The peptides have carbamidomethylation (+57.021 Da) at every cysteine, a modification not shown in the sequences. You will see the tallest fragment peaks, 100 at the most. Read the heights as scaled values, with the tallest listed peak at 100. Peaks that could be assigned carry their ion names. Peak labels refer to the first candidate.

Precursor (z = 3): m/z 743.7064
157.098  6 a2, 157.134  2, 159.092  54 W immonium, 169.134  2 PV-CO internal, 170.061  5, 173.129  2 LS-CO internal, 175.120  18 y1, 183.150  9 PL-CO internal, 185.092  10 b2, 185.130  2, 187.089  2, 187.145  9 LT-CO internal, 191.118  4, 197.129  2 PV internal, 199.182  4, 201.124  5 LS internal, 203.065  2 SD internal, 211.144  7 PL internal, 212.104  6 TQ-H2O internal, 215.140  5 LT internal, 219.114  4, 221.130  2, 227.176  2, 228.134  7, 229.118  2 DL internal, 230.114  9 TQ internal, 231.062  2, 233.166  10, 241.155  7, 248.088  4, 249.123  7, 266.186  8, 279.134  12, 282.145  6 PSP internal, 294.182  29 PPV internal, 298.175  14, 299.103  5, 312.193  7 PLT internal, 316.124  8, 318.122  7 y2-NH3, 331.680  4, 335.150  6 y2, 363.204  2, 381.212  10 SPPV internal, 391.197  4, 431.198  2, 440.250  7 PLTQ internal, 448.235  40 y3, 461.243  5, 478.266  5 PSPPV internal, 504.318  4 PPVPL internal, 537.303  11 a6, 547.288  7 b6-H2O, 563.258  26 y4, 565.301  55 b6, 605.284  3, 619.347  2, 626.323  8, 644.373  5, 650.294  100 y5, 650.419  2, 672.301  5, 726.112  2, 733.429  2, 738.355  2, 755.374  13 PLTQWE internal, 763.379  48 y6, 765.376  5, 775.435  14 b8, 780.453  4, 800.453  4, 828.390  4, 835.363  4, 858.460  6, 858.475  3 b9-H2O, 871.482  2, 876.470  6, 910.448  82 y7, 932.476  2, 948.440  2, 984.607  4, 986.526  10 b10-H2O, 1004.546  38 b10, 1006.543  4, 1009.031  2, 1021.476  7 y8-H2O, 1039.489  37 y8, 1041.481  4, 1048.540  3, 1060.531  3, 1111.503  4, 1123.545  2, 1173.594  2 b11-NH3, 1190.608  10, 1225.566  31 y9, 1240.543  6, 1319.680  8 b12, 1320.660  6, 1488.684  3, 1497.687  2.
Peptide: SPSPPVPLTQWEFLSDLCR (confident)
Mods: only the fixed ones
Formula: C101H153N25O30S
Explained intensity: 75%
Taxon: Sordaria macrospora

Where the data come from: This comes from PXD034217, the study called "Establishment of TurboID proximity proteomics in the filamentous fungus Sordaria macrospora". Sample: Sordaria macrospora. Conditions of this sample: material: mycelium; medium: Sordaria Westergaard's medium with 50 nM biotin and 40 mg/L arginine; time: 4 days growth; treatment: biotin boost 10 µM, 30 min; extract: biotin affinity purification (Strep-Tactin). Digestion protease: trypsin. MS/MS acquired on Q Exactive HF. Processing: isotope clusters collapsed and converted to charge 1; other peaks left as measured.